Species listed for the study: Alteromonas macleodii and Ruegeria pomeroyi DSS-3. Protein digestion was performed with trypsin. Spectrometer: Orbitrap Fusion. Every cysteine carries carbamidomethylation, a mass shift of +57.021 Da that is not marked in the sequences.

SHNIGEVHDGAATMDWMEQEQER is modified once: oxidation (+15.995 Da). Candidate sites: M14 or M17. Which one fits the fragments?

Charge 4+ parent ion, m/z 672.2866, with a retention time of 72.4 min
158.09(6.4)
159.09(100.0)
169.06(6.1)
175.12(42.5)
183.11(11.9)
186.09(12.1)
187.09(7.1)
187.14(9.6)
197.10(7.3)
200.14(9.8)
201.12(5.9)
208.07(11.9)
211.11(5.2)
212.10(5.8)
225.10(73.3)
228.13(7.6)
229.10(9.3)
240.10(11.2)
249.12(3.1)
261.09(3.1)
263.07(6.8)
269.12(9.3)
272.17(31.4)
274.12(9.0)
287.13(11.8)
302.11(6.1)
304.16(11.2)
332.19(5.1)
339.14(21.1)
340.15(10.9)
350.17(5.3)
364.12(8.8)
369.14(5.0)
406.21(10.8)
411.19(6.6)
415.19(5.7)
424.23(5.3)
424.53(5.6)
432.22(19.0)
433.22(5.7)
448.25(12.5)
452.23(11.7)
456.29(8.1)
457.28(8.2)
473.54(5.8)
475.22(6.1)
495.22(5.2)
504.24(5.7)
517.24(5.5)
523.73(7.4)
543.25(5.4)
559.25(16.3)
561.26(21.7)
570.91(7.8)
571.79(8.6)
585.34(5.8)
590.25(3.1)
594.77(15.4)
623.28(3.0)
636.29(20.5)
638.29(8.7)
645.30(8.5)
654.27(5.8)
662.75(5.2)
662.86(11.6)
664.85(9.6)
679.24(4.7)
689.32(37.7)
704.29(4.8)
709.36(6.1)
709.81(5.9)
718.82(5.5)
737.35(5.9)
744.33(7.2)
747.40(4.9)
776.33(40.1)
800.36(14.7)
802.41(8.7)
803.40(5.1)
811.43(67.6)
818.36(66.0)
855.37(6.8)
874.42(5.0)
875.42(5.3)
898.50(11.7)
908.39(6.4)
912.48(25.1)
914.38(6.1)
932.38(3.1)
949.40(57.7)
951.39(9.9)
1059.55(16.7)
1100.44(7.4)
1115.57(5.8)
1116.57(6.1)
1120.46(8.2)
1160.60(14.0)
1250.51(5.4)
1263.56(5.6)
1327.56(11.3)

The modification must be on M14, not on M17, to fit b14²⁺ at 718.82, y7 at 949.40 and y9 at 1250.51. The site of modification is M14; the peptide is SHNIGEVHDGAATM[Oxidation]DWMEQEQER.

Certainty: high
Peak annotations: y1-NH3 = 158.09, W immonium = 159.09, y1 = 175.12, a2 = 197.10, int NI-CO = 200.14, b2 = 225.10, int NI = 228.13, int ME = 261.09, int M[Oxidation]D = 263.07, int DW-CO = 274.12, y2-NH3 = 287.13, int DW = 302.11, y2 = 304.16, b3 = 339.14, int TM[Oxidation]D = 364.12, y3-NH3 = 415.19, a4 = 424.23, y3 = 432.22, b4 = 452.23, b9²⁺ = 495.22, b10²⁺ = 523.73, y4-H2O = 543.25, b11²⁺ = 559.25, y4 = 561.26, b12²⁺ = 594.77, b13-H2O²⁺ = 636.29, b6 = 638.29, b13²⁺ = 645.30, y5 = 689.32, b14-H2O²⁺ = 709.81, b14²⁺ = 718.82, b7 = 737.35, b15²⁺ = 776.33, y6-H2O = 800.36, y6 = 818.36, b8 = 874.42, b8 isotope = 875.42, y7-NH3 = 932.38, y7 = 949.40, y9 = 1250.51